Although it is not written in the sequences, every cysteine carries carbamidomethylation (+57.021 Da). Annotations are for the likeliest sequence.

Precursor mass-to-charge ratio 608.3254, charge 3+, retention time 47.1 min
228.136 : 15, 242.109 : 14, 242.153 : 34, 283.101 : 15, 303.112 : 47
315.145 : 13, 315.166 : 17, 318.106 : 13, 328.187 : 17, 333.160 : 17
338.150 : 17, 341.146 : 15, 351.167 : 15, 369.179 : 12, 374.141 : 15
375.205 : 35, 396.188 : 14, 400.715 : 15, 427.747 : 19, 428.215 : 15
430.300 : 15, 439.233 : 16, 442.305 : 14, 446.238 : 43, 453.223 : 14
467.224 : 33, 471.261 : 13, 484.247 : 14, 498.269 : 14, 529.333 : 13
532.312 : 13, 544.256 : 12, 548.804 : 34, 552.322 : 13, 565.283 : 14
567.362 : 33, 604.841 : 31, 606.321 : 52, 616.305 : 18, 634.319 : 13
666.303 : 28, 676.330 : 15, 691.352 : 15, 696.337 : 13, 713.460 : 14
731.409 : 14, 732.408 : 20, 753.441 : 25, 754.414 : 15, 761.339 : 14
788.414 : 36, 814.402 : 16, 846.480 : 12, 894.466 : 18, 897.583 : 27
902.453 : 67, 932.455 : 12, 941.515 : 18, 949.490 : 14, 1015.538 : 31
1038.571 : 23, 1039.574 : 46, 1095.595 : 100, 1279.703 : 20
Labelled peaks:
430.30 y4+
567.36 y5+
753.44 y6+
427.75 y7++
941.52 y8+
471.26 y8++
1038.57 y9+
1095.60 y10+
604.84 y11++
1279.70 y12+
846.48 y17++
303.11 b3+
544.26 b6+
Peptide: MGNAGIAIGPSTWHALVK
Conf.: 99%
Modifications: none | Elemental formula: C82H131N23O22S | Precursor mass error: -0.9 ppm | Intensity explained: 26% | Residues whose order the peaks leave open: G2-N3, A4-I6, A15-K18

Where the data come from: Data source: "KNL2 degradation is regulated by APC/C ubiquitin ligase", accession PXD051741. Derived from Arabidopsis thaliana. Sample details: extract: IgG bead affinity purification, in-gel tryptic digest. The sample was digested using trypsin. The peptides were measured on maXis.